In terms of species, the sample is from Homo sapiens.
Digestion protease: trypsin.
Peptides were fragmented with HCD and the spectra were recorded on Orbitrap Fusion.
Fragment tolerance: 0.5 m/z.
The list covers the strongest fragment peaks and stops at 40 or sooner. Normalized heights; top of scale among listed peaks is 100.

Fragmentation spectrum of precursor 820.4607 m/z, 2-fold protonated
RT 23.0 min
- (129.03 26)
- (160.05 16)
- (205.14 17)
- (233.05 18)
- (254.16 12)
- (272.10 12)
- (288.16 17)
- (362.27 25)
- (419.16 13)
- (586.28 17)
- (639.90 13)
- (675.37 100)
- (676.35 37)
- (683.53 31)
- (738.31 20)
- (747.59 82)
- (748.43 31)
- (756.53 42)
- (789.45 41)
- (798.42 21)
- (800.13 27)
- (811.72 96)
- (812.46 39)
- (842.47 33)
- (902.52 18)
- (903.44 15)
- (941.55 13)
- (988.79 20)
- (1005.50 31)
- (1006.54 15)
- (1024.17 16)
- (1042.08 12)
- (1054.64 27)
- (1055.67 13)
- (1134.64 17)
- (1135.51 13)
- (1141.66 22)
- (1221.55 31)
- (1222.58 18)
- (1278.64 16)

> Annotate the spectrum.
362.27 y3 +SKK
586.28 y5 +SH
798.42 y7 +VI
842.47 b7
941.55 b8 +V
1054.64 b9 +I
1141.66 b10 +S
1278.64 b11 +H
639.90 b11++
683.53 b12++ +S
747.59 b13++ +K
254.16 b2-NH3
811.72 precursor-H2O++
1055.67 b9 M+1

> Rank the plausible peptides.
NRITLEDVISHSKK, probability 99%

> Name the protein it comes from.
Ras GTPase-activating-like protein IQGAP2 (IQGAP2, Q13576), residues 838 to 851.

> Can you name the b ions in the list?
b7, b8, b9, b10, b11, b12 and b13.

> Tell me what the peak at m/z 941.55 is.
Assignment for m/z 941.55: b8, i.e. the first 8 residues (NRITLEDV), charge 1+.

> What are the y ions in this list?
y3, y5 and y7.